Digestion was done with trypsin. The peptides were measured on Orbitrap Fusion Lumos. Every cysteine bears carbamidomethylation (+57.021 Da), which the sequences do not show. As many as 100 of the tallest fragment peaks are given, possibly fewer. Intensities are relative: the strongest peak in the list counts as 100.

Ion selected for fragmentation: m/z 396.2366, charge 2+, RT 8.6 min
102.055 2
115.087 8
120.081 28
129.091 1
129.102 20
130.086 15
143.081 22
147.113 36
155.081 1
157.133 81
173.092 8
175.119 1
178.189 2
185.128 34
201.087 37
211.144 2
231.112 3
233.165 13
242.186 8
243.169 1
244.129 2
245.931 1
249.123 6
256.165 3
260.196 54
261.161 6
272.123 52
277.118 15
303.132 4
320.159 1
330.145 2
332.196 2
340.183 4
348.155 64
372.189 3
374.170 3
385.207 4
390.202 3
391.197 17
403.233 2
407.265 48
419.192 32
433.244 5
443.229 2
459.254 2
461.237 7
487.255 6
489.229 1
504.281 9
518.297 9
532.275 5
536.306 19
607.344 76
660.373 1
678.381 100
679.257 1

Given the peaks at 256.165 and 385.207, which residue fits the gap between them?
Observed difference: 129.042. Matching residue: glutamate (E). Residue mass: 129.043.

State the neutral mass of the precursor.
It comes to 790.459 Da, via (m/z − 1.00728) × 2.

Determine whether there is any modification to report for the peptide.
No, none.

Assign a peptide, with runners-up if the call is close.
LAAEFLK, probability 0.99

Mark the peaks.
147.113 [y1], 260.196 [y2], 407.265 [y3], 536.306 [y4], 607.344 [y5], 678.381 [y6], 185.128 [b2], 256.165 [b3], 385.207 [b4], 532.275 [b5], 129.102 [y1-H2O], 130.086 [y1-NH3], 242.186 [y2-H2O], 243.169 [y2-NH3], 518.297 [y4-H2O], 660.373 [y6-H2O], 157.133 [a2], 504.281 [a5], 115.087 [int(AA-CO)], 143.081 [int(AA)], 173.092 [int(AE-CO)], 201.087 [int(AE)], 233.165 [int(FL-CO)], 249.123 [int(EF-CO)], 261.161 [int(FL)], 272.123 [int(AAE)], 277.118 [int(EF)], 330.145 [int(AEF-H2O)], 348.155 [int(AEF)], 372.189 [int(EFL-H2O)], 390.202 [int(EFL)], 419.192 [int(AAEF)], 461.237 [int(AEFL)], 102.055 [Imm-E], 120.081 [Imm-F]

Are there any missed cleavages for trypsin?
No.

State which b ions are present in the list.
b2, b3, b4 and b5.

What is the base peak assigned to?
The peak at m/z 678.381 belongs to y6, i.e. the last 6 residues (AAEFLK), charge 1+.

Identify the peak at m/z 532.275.
The peak at m/z 532.275 is b5: the first 5 residues (LAAEF), charge 1+.